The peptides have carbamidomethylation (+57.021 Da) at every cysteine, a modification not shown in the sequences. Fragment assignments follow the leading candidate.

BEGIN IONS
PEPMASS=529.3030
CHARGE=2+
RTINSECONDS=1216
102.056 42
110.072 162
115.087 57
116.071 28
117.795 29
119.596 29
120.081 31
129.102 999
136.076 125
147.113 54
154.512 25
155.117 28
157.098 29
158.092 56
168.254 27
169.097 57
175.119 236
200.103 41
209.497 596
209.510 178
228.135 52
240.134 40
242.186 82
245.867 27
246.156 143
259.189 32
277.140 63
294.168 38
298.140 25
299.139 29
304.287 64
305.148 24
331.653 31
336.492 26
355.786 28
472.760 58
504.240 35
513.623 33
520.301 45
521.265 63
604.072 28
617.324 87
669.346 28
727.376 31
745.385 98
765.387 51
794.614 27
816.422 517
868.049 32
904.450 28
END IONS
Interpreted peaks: {"175.119": "y1 +R", "246.156": "y2 +A", "504.240": "y4 +EE", "617.324": "y5 +L", "745.385": "y6 +Q", "816.422": "y7 +A", "472.760": "y8^2+ +K", "242.186": "b2 +LK", "158.092": "y1-17", "727.376": "y6-18", "520.301": "prec-18^2+", "102.056": "imm E"}
Peptide: LKAQLEEAR, near certain
Mods: none | Chemical formula: C45H80N14O15 | Mass error: -1.2 ppm | Share of listed intensity explained: 30% | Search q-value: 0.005

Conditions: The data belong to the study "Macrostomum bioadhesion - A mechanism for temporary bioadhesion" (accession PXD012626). Taxonomy: Macrostomum lignano. Experimental condition: strain: DV1. Cleaved with trypsin. Acquisition details: instrument Q Exactive, fragmentation HCD.